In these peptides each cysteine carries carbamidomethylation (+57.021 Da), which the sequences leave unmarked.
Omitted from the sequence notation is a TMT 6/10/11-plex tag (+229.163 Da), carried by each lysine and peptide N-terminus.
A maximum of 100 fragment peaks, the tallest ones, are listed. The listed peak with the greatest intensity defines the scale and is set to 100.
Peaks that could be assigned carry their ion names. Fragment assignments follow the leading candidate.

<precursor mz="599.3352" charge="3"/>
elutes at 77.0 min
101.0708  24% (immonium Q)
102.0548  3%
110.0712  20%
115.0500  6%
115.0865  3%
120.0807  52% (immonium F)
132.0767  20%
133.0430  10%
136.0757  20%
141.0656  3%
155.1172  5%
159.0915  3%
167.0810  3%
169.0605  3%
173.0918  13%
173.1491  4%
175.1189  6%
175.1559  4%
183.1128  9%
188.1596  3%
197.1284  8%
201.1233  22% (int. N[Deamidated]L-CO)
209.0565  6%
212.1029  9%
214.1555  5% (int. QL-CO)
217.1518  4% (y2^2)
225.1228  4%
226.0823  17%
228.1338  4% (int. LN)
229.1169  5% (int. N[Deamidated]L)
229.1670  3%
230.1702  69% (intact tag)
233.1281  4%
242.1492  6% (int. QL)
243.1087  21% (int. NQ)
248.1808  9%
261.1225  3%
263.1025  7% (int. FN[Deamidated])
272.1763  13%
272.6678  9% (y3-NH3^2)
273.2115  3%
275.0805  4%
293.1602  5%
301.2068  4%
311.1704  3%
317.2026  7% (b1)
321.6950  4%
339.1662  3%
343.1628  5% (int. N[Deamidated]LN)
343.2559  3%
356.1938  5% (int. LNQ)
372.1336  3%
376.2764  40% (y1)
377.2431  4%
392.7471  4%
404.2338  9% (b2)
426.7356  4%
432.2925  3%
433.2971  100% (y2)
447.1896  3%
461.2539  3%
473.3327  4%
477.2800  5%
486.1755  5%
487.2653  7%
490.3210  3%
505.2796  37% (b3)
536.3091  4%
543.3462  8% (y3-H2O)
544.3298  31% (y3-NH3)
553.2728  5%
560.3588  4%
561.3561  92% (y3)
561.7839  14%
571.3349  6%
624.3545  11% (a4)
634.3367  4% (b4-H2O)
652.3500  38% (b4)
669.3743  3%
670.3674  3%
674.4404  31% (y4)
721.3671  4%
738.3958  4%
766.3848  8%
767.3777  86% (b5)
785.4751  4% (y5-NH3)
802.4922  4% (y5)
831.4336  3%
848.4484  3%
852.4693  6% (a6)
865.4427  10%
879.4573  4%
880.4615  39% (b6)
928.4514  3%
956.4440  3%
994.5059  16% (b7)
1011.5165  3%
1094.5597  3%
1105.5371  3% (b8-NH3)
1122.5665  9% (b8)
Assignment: SSTFN[Deamidated]LNQLQGK (prob. 0.99)
Modifications: deamidation on N5
Chemical formula: C73[13C]8H132N18[15N]2O25
Calculated mass: 1794.9882 Da
Mass error: -2.4 ppm
Matched intensity: 69%
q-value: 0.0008
Order not fixed by the main ion series: none

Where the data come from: The sample is from Canis lupus. Sample conditions: material: serum. Proteolytic enzyme: trypsin. The instrument used was Q Exactive.